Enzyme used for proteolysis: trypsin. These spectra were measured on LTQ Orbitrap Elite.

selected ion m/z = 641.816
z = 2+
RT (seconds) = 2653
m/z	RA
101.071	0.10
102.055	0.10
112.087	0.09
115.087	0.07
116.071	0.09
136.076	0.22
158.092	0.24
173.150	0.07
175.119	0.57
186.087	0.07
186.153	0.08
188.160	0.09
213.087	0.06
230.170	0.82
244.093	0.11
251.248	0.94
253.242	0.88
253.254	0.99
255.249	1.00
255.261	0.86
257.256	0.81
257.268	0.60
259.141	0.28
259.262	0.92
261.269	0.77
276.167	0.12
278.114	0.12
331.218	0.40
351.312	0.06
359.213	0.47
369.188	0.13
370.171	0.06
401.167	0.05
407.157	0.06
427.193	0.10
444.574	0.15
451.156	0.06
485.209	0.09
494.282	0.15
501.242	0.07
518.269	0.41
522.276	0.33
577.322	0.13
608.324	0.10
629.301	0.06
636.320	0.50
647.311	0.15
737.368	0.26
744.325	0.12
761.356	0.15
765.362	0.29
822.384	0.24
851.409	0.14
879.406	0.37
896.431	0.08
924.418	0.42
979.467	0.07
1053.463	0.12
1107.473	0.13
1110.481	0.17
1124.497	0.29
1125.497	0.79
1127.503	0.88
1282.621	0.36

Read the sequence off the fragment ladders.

A neutral mass of 1281.617 Da follows from the precursor at m/z 641.816 with charge 2+.

y ions, from the C-terminus, starting at water plus a proton (19.018):
y1 175.119: +156.101 = R
y2 276.167: +101.048 = T
y? 518.269: +242.102 = a gap that could be N + Q
y? 647.311: +129.042 = E
y? 761.356: +114.045 = N
y? 924.418: +163.062 = Y
Spacing between the final y ion and MH+: 358.21 = E with the terminal +229.16

In the b series, reading runs from the N-terminus and begins at a proton (1.007):
b1 359.213: +358.206 = E with the terminal +229.16
b2 522.276: +163.063 = Y
b3 636.320: +114.044 = N
b4 765.362: +129.042 = E
b5 822.384: +57.022 = G
b6 879.406: +57.022 = G
(MH+ - H2O) less the final b ion: 385.21 = a stretch of undetermined residues

Given the precursor mass, the b ion at 879.406 and the y ion at 276.167 break bonds that are 128.06 apart: Q

Record: peptide [TMT6plex]-EYNEGGQTR, matched; mass 1281.615 Da, calculated.

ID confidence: firm
Matched peaks: immonium Q (101.071) | immonium E (102.055) | immonium R-NH3 (112.087) | immonium Y (136.076) | y1-NH3 (158.092) | y1 (175.119) | whole tag (230.170) | internal-EGG (244.093) | y2-NH3 (259.141) | y2 (276.167) | a1 (331.218) | b1 (359.213) | internal-YNE (407.157) | a2 (494.282) | y5-NH3 (501.242) | y5 (518.269) | b2 (522.276) | a3 (608.324) | y6-H2O (629.301) | b3 (636.320) | y6 (647.311) | a4 (737.368) | y7-NH3 (744.325) | y7 (761.356) | b4 (765.362) | b5 (822.384) | a6 (851.409) | b6 (879.406) | y8 (924.418) | parent (1282.621)